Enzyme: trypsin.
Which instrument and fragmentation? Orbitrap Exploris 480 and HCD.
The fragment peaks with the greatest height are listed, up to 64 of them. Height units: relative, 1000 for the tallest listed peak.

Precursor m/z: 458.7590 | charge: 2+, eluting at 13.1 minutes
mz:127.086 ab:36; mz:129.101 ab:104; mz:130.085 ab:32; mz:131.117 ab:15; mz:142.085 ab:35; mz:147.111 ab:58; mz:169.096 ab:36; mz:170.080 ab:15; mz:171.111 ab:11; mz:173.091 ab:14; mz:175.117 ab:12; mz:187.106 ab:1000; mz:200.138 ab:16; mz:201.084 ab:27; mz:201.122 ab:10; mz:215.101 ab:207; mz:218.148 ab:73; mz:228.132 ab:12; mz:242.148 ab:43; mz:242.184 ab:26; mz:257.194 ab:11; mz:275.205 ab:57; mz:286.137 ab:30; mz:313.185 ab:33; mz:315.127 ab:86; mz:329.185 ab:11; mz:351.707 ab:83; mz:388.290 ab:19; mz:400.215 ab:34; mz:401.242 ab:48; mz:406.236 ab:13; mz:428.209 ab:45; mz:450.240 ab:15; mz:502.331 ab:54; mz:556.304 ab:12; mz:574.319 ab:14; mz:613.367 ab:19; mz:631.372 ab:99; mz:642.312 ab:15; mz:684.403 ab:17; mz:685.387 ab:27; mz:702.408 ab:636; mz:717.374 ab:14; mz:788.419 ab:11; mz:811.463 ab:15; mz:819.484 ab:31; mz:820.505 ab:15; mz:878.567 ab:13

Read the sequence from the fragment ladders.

Taking the precursor at m/z 458.7590 with its charge of 2+, we get a neutral mass of 915.503 Da.

y series, C-terminal end first, starting from the mass of water plus a proton (19.018):
y1 147.111: +128.093 = K
y2 275.205: +128.094 = K
y3 388.290: +113.085 = L/I
y4 502.331: +114.041 = N
y5 631.372: +129.041 = E
y6 702.408: +71.036 = A
Mass difference, last y ion to MH+: 214.10 = a gap that could be D + V

Starting from a proton (1.007), the b series reads from the N-terminus:
b2 215.101: +214.094 = a gap that could be D + V
b3 286.137: +71.036 = A

These singly charged ions give only part of the sequence: <214.094>AENLKK. L = Leu or Ile.

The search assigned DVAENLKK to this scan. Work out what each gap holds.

- DV: calculated 214.095, observed 214.094
Whole peptide: calculated 915.503 Da, measured 915.503.

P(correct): 99%
Assignments: y1-H2O 129.101, y1-NH3 130.085, y1 147.111, internal-VA 171.111, internal-AE-CO 173.091, a2 187.106, internal-NL-CO 200.138, internal-AE 201.084, b2 215.101, internal-NL 228.132, internal-LK 242.184, y2-H2O 257.194, y2 275.205, b3 286.137, internal-AEN 315.127, y6²⁺ 351.707, y3 388.290, y7²⁺ 401.242, internal-AENL 428.209, parent-NH3²⁺ 450.240, y4 502.331, y5-H2O 613.367, y5 631.372, y6-H2O 684.403, y6-NH3 685.387, y6 702.408